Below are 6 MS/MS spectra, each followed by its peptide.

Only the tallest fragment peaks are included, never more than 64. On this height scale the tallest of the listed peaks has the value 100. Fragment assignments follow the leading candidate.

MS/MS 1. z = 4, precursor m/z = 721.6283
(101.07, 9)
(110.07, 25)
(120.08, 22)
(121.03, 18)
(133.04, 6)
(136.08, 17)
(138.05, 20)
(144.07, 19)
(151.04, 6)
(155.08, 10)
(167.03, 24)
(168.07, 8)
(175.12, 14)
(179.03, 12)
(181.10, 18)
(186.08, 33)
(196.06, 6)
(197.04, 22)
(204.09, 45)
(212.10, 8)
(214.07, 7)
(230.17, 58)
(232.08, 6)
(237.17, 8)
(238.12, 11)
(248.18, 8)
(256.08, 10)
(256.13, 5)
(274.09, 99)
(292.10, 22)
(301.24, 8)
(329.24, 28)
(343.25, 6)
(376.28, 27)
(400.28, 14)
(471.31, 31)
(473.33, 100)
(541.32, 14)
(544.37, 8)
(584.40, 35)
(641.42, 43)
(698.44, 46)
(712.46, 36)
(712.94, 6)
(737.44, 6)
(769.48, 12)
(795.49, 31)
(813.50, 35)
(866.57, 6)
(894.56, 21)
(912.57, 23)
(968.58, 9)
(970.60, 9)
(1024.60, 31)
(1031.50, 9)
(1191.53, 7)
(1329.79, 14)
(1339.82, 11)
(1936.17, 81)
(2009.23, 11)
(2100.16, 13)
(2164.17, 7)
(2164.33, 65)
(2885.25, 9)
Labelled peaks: 376.28 [y1 +K(tmt)], 473.33 [y2 +P], 237.17 [y2++], 544.37 [y3 +A], 641.42 [y4 +P], 698.44 [y5 +G], 769.48 [y6 +A], 1024.60 [y9 +GPT], 329.24 [b1 +(tmt)-V], 400.28 [b2 +A], 471.31 [b3 +A], 584.40 [b4 +L], 712.46 [b5 +Q], 813.50 [b6 +T], 912.57 [b7 +V], 795.49 [b6-H2O], 894.56 [b7-H2O], 301.24 [a1], 138.05 [ox HexNAc fragment], 144.07 [ox HexNAc fragment], 168.07 [ox HexNAc-2H2O], 186.08 [ox HexNAc-H2O], 204.09 [ox HexNAc], 274.09 [ox NeuAc-H2O], 292.10 [ox NeuAc], 968.58 [Y0++], 1936.17 [Y0], 155.08 [int GP], 238.12 [int GPT-H2O], 256.13 [int GPT], 101.07 [immonium Q], 230.17 [intact tag]
Possible sequences:
- (tmt)-VAALQTVGPTAGPAPK(tmt) with O-linked sugar of composition HexNAc1Hex1NeuAc2 (+947.323 Da) (unlocalised), probability 90%

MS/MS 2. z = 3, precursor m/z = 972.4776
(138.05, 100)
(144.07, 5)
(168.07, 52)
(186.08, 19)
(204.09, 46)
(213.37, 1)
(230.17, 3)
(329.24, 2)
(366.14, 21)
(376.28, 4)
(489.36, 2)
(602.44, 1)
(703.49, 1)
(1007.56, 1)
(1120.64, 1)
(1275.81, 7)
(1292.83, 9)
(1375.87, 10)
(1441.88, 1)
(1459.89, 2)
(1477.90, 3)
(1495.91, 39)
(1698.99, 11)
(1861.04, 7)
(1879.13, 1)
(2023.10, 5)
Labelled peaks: 376.28 [y1 +K(tmt)], 489.36 [y2 +L], 602.44 [y3 +I], 703.49 [y4 +T], 329.24 [b1 +(tmt)-V], 138.05 [ox HexNAc fragment], 144.07 [ox HexNAc fragment], 168.07 [ox HexNAc-2H2O], 186.08 [ox HexNAc-H2O], 204.09 [ox HexNAc], 366.14 [ox HexHexNAc], 1292.83 [Y0], 1495.91 [Y1], 1698.99 [Y2], 1861.04 [Y3], 2023.10 [Y4], 230.17 [intact tag]
Possible sequences:
- (tmt)-VN(HexNAc4Hex5)FTILK(tmt), probability 90%
Formula: C118[13C]8H209N15[15N]2O59
Error: +0.8 ppm
Protein's organism: Homo sapiens
Order not shown by the fragments: N2-F3

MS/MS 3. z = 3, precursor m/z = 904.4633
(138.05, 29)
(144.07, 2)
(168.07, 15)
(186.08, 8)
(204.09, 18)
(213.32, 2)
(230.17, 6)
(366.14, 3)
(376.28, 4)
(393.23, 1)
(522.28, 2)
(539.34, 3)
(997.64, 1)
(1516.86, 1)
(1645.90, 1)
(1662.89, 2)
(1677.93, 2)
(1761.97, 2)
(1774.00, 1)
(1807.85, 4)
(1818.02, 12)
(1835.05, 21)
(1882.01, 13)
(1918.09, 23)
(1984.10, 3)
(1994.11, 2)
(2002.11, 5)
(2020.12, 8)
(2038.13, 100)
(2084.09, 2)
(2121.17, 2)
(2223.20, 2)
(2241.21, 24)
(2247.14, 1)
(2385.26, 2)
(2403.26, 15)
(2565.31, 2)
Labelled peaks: 376.28 [y1 +K(tmt)], 539.34 [y2 +Y], 997.64 [y4 +K(tmt)T], 393.23 [b1 +(tmt)-Y], 522.28 [b2 +E], 138.05 [ox HexNAc fragment], 144.07 [ox HexNAc fragment], 168.07 [ox HexNAc-2H2O], 186.08 [ox HexNAc-H2O], 204.09 [ox HexNAc], 366.14 [ox HexHexNAc], 1835.05 [Y0], 2038.13 [Y1], 2241.21 [Y2], 2403.26 [Y3], 2565.31 [Y4], 230.17 [intact tag]
Possible sequences:
- (tmt)-YETTNK(tmt)TYK(tmt) plus an N-glycan near 876 Da; its composition is open, probability 90%

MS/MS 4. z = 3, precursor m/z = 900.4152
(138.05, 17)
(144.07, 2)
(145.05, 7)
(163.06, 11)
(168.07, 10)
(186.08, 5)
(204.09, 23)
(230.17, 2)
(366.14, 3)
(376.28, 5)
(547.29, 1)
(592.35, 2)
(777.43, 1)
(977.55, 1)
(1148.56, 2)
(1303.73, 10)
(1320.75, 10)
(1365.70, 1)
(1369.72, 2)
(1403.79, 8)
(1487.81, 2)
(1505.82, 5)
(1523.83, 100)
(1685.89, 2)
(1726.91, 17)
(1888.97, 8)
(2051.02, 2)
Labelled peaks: 376.28 [y1 +K(tmt)], 592.35 [y3 +TD], 777.43 [y5 +GQ], 977.55 [y7 +LS], 138.05 [ox HexNAc fragment], 144.07 [ox HexNAc fragment], 168.07 [ox HexNAc-2H2O], 186.08 [ox HexNAc-H2O], 204.09 [ox HexNAc], 366.14 [ox HexHexNAc], 1320.75 [Y0], 1523.83 [Y1], 1726.91 [Y2], 1888.97 [Y3], 2051.02 [Y4], 230.17 [intact tag]
Possible sequences:
- (tmt)-N(HexNAc2Hex6)LSGQTDK(tmt), probability 90%
Formula: C102[13C]8H185N15[15N]2O59
Error: +1.1 ppm
Protein's organism: Homo sapiens
Order not shown by the fragments: L2-S3, G4-Q5, T6-D7

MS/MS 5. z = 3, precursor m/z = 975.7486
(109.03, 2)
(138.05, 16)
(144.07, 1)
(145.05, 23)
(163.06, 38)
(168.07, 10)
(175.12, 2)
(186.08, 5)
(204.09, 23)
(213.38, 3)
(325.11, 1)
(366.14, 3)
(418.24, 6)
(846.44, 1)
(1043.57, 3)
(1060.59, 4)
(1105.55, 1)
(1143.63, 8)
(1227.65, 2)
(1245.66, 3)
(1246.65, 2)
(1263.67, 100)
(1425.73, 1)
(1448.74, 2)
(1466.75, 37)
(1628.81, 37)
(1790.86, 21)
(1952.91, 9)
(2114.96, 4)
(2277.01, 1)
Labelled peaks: 175.12 [y1 +R], 418.24 [y4 +TAA], 138.05 [ox HexNAc fragment], 144.07 [ox HexNAc fragment], 168.07 [ox HexNAc-2H2O], 186.08 [ox HexNAc-H2O], 204.09 [ox HexNAc], 366.14 [ox HexHexNAc], 1060.59 [Y0], 1263.67 [Y1], 1466.75 [Y2], 1628.81 [Y3], 1790.86 [Y4], 1952.91 [Y5]
Possible sequences:
- (tmt)-AIN(HexNAc2Hex9)DTAAR, probability 90%
Formula: C111[13C]4H194N15[15N]O70
Error: +0.8 ppm
Protein's organism: Homo sapiens
Order not shown by the fragments: A1-D4, T5-A7

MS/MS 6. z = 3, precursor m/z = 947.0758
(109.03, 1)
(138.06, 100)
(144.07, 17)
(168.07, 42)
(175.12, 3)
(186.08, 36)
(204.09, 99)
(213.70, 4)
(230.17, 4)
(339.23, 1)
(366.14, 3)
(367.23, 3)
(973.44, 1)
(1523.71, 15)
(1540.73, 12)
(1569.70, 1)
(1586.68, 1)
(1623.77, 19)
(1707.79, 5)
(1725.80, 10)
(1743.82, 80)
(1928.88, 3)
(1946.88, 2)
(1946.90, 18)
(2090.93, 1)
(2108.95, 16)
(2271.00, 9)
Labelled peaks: 175.12 [y1 +R], 973.44 [y9], 367.23 [b1 +(tmt)-H], 339.23 [a1], 138.06 [ox HexNAc fragment], 144.07 [ox HexNAc fragment], 168.07 [ox HexNAc-2H2O], 186.08 [ox HexNAc-H2O], 204.09 [ox HexNAc], 366.14 [ox HexHexNAc], 1540.73 [Y0], 1743.82 [Y1], 1946.90 [Y2], 2108.95 [Y3], 2271.00 [Y4], 230.17 [intact tag]
Possible sequences:
- (tmt)-HSN(HexNAc4Hex3)GSYSAFGER, probability 90%
Formula: C113[13C]4H180N23[15N]O57
Error: +0.9 ppm
Protein's organism: Homo sapiens
Order not shown by the fragments: S2-N3, G4-E11

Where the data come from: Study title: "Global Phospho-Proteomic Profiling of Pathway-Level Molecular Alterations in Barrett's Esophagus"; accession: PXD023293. The sample analysed here came from Homo sapiens. The digestion used trypsin. Run on Q Exactive HF-X. Charge deconvolution was applied to those fragments whose charge was readable.